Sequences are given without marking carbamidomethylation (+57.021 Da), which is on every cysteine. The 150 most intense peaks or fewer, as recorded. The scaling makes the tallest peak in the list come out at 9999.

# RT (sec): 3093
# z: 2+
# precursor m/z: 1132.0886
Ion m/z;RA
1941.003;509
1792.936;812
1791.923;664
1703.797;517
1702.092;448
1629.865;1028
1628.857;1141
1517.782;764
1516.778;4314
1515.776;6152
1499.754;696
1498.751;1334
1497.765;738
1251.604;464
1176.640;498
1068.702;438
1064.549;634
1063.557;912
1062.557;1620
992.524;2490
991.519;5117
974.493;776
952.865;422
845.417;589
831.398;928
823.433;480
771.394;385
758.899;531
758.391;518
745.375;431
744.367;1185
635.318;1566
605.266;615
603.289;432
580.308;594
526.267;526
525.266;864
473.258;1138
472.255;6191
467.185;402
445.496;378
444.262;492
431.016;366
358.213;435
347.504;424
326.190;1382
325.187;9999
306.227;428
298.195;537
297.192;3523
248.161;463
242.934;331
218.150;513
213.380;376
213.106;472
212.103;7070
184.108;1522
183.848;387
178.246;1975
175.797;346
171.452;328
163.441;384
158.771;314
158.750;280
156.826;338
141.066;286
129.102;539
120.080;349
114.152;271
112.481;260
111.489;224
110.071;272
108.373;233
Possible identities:
1. (+26.02)-NALFYLPENLAPAKDNFATK (90%)
Monoisotopic mass: 2262.1685 Da
Precursor error: -2.6 ppm
Intensity explained: 79%
Bonds covered: 12 of 19
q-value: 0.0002
Observed mass: 2262.163 Da
Residues whose order the peaks leave open: P7-E8, N9-L10, P12-A13, K14-D15, N16-A18, T19-K20
Fragment assignments:
m/z 248.16: y2 +TK
m/z 580.31: y5 +NFA
m/z 823.43: y7 +KD
m/z 991.52: y9 +PA
m/z 1062.56: y10 +A
m/z 1515.78: y14
m/z 758.39: y14++
m/z 1628.86: y15 +L
m/z 1791.92: y16 +Y
m/z 141.07: b1 +(+26.02)-N
m/z 212.10: b2 +A
m/z 325.19: b3 +L
m/z 472.26: b4 +F
m/z 635.32: b5 +Y
m/z 974.49: b8 +LPE
m/z 129.10: y1-H2O
m/z 1497.77: y14-H2O
m/z 1498.75: y14-NH3
m/z 184.11: a2
m/z 297.19: a3
m/z 444.26: a4
m/z 525.27: internal-PENLA
m/z 120.08: immonium F
m/z 213.11: b2 M+1
m/z 298.20: a3 M+1
m/z 326.19: b3 M+1
m/z 473.26: b4 M+1
m/z 526.27: internal-PENLA M+1
m/z 758.90: y14++ M+1
m/z 992.52: y9 M+1
m/z 1063.56: y10 M+1
m/z 1499.75: y14-NH3 M+1
m/z 1516.78: y14 M+1
m/z 1517.78: y14 M+2
m/z 1629.87: y15 M+1
m/z 1792.94: y16 M+1

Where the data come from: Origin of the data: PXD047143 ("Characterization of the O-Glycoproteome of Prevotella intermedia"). Taxon: Prevotella intermedia ATCC 25611 = DSM 20706. Sample details: strain: ATCC 25611. Proteins were proteolysed with trypsin. The spectra were recorded on Orbitrap Fusion Lumos.